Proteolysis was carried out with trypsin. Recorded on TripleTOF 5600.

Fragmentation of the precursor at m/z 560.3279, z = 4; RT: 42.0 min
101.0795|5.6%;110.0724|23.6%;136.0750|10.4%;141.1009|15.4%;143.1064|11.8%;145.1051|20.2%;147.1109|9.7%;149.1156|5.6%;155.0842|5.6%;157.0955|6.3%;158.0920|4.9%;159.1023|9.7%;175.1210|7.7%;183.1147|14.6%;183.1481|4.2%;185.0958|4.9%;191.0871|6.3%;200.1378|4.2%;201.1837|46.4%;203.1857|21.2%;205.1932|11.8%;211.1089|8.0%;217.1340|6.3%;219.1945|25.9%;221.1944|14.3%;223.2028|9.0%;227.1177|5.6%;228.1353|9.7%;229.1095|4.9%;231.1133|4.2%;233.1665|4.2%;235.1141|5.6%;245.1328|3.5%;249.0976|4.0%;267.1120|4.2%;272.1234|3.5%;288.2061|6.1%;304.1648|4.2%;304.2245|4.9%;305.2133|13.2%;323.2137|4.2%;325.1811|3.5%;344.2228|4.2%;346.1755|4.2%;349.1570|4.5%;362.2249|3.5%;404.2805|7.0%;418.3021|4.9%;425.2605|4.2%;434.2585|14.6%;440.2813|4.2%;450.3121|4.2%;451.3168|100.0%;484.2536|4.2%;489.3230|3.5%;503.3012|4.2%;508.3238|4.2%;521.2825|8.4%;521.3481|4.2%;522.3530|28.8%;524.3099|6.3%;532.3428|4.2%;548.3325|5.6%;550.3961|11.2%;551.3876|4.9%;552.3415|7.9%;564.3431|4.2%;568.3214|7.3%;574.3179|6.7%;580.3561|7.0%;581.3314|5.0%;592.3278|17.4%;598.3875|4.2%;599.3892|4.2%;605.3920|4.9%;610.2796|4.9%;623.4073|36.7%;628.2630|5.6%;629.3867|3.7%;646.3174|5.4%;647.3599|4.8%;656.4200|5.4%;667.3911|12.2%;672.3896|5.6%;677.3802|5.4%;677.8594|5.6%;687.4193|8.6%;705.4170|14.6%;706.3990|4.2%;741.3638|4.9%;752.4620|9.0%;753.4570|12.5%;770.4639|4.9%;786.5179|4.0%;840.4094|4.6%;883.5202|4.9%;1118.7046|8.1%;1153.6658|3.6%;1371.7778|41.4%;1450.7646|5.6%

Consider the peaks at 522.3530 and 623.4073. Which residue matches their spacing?
The residue mass of threonine (T) is 101.0477, which matches the gap of 101.0543.

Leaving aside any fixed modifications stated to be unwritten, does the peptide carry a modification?
Affirmative: an iTRAQ 8-plex tag on the N-terminus and an iTRAQ 8-plex tag on K15.

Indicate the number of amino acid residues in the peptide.
Length: 15 residues.

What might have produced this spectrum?
[iTRAQ8plex]-ESAIVSRPLNPFTAK[iTRAQ8plex] (confidence 0.99)

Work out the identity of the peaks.
305.21 -> cleaved tag, 346.18 -> int PFT, 425.26 -> y5-H2O++, 434.26 -> b1, 451.32 -> y1, 521.28 -> b2, 522.35 -> y2, 524.31 -> b7++, 574.32 -> b3-H2O, 592.33 -> b3, 605.39 -> y3-H2O, 623.41 -> y3, 629.39 -> b9++, 677.38 -> b10-H2O++, 705.42 -> b4, 752.46 -> y4-H2O, 753.46 -> y4-NH3, 770.46 -> y4, 1371.78 -> b10

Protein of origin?
Nitric oxide synthase-interacting protein (NOSIP, Q9Y314), residues 118 to 132.